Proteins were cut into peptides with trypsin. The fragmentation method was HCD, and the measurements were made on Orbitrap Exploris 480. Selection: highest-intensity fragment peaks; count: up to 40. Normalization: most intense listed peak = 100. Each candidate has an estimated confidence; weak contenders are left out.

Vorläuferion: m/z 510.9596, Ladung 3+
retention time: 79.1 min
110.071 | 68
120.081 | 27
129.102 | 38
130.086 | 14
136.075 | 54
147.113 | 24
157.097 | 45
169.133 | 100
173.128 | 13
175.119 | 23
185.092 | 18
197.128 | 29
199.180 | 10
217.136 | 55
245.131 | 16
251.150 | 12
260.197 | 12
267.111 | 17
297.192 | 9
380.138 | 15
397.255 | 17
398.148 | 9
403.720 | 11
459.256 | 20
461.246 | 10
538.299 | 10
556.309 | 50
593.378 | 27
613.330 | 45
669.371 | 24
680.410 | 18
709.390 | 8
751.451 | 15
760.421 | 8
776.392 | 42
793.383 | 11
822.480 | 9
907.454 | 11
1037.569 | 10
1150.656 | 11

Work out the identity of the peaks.
147.113 y_1+ +K; 260.197 y_2+ +L; 397.255 y_3+ +H; 593.378 y_5+ +PV; 297.192 y_5++; 680.410 y_6+ +S; 751.451 y_7+ +A; 822.480 y_8+ +A; 1037.569 y_11+ +GSA; 1150.656 y_12+ +L; 185.092 b_2+ +SP; 709.390 b_8+; 129.102 y_1-H2O+; 130.086 y_1-NH3+; 157.097 a_2+; 110.071 imm(H)

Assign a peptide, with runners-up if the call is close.
#1 SPPVLGSAAASPVHLK - 99%